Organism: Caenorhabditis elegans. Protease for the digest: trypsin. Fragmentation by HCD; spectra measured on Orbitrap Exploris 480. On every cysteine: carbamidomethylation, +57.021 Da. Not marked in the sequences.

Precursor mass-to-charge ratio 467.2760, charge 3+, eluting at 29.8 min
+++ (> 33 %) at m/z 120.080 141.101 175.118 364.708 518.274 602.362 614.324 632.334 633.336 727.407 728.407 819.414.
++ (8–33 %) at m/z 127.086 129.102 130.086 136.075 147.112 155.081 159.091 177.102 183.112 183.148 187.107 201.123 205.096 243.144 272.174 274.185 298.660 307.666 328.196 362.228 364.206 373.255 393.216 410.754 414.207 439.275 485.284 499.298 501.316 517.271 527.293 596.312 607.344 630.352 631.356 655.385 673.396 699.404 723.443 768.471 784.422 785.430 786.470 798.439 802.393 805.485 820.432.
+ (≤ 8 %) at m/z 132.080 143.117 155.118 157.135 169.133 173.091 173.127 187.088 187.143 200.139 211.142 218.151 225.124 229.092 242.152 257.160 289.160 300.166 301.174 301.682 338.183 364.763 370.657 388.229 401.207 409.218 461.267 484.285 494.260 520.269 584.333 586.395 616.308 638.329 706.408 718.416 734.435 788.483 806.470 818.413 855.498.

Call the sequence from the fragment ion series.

The precursor ion (m/z 467.2760, charge 3+) has a neutral mass of 1398.806 Da.

Reading the y ions from the C-terminus, with water plus a proton (19.018) as the start:
y1 175.118: +156.100 = R
y2 274.185: +99.067 = V
y3 373.255: +99.070 = V
y4 501.316: +128.061 = Q
y5 602.362: +101.046 = T
y6 673.396: +71.034 = A
y7 786.470: +113.074 = L/I
Difference between MH+ and the last y ion: 613.34 = a gap of unknown composition

b series, read from the N-terminus, beginning at a proton (1.007):
b 414.207: +413.200 = a gap of unknown composition
b 527.293: +113.086 = L/I
b 614.324: +87.031 = S
b 727.407: +113.083 = L/I
b 798.439: +71.032 = A

These singly charged ions give only part of the sequence: [gap 413.200]LSLATQVVR. Leu and Ile weigh the same, so both are written L.

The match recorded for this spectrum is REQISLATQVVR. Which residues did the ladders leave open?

REQ accounts for the 413.200 gap (calc. 413.202).
The whole peptide comes to 1398.794 Da, against 1398.806 measured.

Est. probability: 90%
Annotation:
y1+ 175.118
y2-NH3+ 257.160
y2+ 274.185
b5-H2O++ 298.660
y5++ 301.682
b5++ 307.666
y6-H2O++ 328.196
b6++ 364.206
y3+ 373.255
b3+ 414.207
parent-H2O+++ 461.267
y4-NH3+ 484.285
y9-NH3++ 485.284
a4+ 499.298
y4+ 501.316
b4+ 527.293
b5-H2O+ 596.312
y5+ 602.362
b5+ 614.324
y6-H2O+ 655.385
y6+ 673.396
b6+ 727.407
y7-H2O+ 768.471
y7+ 786.470
b7+ 798.439
y8-H2O+ 855.498